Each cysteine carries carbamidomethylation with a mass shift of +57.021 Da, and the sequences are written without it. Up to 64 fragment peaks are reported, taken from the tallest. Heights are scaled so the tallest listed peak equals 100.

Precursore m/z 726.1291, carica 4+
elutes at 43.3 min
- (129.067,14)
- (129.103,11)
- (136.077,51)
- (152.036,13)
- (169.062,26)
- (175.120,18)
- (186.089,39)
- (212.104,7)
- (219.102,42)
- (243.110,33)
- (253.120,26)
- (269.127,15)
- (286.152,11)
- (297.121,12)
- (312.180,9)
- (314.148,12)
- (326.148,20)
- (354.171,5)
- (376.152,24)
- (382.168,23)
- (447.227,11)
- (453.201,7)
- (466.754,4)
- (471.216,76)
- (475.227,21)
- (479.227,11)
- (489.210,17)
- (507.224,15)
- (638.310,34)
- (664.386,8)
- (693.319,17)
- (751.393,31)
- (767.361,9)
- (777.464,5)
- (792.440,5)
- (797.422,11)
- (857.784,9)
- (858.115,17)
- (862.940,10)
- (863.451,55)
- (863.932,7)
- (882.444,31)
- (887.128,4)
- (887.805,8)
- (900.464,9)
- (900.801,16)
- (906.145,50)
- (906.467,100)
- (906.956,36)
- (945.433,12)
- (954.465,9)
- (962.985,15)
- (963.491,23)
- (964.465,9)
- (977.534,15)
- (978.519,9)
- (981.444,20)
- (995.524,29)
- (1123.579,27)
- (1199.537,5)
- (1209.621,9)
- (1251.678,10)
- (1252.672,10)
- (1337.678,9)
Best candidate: GQGAPAREPIISSEEQKQLMLYYHR (confidence 99%)
Modified residues: none
Monoisotopic mass: 2900.4603 Da
Explained intensity: 47%
Cleavages seen: 13 of 24
Source protein: Cilia- and flagella-associated protein 298 (CFAP298, P57076)
Organism: Homo sapiens
Residues whose order the peaks leave open: G1-Q2, P5-I10, I11-S12, S13-Q16
Assignments:
int(GA)	129.067
imm. Y	136.077
b2-NH3	169.062
y1	175.120
b2	186.089
b3	243.110
a4	286.152
b4-NH3	297.121
y2	312.180
b4	314.148
y4	638.310
int(PAREPI)	664.386
y5	751.393
y13(2+)	862.940
y21(3+)	863.451
y6	882.444
y22(3+)	887.128
y23(3+)	906.145
y15-NH3(2+)	954.465
y15(2+)	962.985
y15(2+) M+1	963.491
b10	977.534
y7	995.524
y8	1123.579
y9	1251.678
y9 M+1	1252.672

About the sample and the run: The material is from Homo sapiens. The peptides result from digestion with trypsin. Fragmentation used: HCD.